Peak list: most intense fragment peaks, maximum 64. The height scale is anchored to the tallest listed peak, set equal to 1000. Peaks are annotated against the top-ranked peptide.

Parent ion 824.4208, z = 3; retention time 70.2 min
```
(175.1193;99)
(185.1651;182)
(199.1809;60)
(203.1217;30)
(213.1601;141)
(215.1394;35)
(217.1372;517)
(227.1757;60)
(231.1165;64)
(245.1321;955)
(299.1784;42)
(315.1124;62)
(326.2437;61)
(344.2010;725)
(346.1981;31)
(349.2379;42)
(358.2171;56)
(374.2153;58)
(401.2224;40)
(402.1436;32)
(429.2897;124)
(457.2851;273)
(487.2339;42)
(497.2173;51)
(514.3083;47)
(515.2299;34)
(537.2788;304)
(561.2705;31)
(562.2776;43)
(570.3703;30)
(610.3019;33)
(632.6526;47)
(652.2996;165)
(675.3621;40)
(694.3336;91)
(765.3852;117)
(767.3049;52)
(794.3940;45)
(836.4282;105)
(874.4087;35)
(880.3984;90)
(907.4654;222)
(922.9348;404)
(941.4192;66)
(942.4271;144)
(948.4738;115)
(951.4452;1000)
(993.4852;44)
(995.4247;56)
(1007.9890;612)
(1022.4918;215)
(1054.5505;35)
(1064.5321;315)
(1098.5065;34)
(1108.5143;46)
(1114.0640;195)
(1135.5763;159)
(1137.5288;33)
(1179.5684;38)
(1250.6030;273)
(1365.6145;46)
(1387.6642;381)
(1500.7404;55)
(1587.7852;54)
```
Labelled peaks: y1 +R at 175.1193 | y3 +AQ at 374.2153 | y4 +Y at 537.2788 | y5 +D at 652.2996 | y6 +L at 765.3852 | y7 +A at 836.4282 | y8 +A at 907.4654 | y9 +D at 1022.4918 | y10 +I at 1135.5763 | y11 +D at 1250.6030 | y12 +H at 1387.6642 | y12²⁺ at 694.3336 | y13 +I at 1500.7404 | y14 +S at 1587.7852 | y14²⁺ at 794.3940 | y15²⁺ +C[Carbamidomethyl] at 874.4087 | y16²⁺ +P at 922.9348 | y17²⁺ +G at 951.4452 | y18²⁺ +I at 1007.9890 | y19²⁺ +I at 1064.5321 | y20²⁺ +V at 1114.0640 | b2 +LM at 245.1321 | b3 +V at 344.2010 | b4 +I at 457.2851 | b5 +I at 570.3703 | a2 at 217.1372 | a4 at 429.2897 | internal VI-CO at 185.1651 | internal II-CO at 199.1809 | internal MV-CO at 203.1217 | internal VI at 213.1601 | internal II at 227.1757 | internal MV at 231.1165 | internal GPC[Carbamidomethyl] at 315.1124 | internal VII at 326.2437 | internal GPC[Carbamidomethyl]S at 402.1436
Top candidate: LMVIIGPC[Carbamidomethyl]SIHDIDAALDYAQR - 0.99
PTMs: carbamidomethylation on C8
Calculated mass: 2470.2349 Da
Matched intensity: 85%
Backbone bonds with an ion: 19 of 21
Protein match: Phospho-2-dehydro-3-deoxyheptonate aldolase (GPY51_01940, A0A6L9JFW6)
Location: 53-74
Observed mass: 2470.241 Da

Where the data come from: The biological source of the sample is Photorhabdus laumondii. The digesting enzyme was trypsin. Data were collected on Q Exactive.